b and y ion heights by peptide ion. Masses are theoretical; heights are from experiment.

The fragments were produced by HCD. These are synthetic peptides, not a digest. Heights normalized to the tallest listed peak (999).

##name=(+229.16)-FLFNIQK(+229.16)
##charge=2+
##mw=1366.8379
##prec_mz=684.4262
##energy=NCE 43
376.276 ... 470 <y1>
377.239 ... 999 <b1>
490.323 ... 589 <b2>
504.334 ... 420 <y2>
617.418 ... 220 <y3>
637.391 ... 320 <b3>
731.461 ... 220 <y4>
751.434 ... 599 <b4>
864.518 ... 140 <b5>
878.530 ... 220 <y5>
991.614 ... 140 <y6>
992.577 ... 110 <b6>

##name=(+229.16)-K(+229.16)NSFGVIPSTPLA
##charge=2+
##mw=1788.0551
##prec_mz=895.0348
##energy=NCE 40
203.139 ... 138 <y2>
300.192 ... 446 <y3>
401.239 ... 53 <y4>
546.334 ... 999 <b6(2+)>
585.324 ... 32 <y6>
587.428 ... 138 <b1>
602.876 ... 404 <b7(2+)>
651.403 ... 11 <b8(2+)>
694.919 ... 21 <b9(2+)>
701.471 ... 85 <b2>
788.503 ... 74 <b3>
935.571 ... 128 <b4>
992.593 ... 457 <b5>
1091.661 ... 425 <b6>
1204.745 ... 159 <b7>
1388.830 ... 11 <b9>

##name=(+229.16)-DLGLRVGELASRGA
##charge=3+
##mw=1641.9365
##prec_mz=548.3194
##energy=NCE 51
303.178 ... 230 <y3>
345.197 ... 719 <b1>
390.210 ... 40 <y4>
458.281 ... 270 <b2>
461.247 ... 50 <y5>
508.286 ... 20 <y10(2+)>
515.303 ... 999 <b3>
574.331 ... 50 <y6>
593.339 ... 20 <y12(2+)>
628.387 ... 370 <b4>
649.881 ... 20 <y13(2+)>
703.373 ... 10 <y7>
760.395 ... 70 <y8>
784.488 ... 70 <b5>
859.463 ... 30 <y9>
1015.564 ... 10 <y10>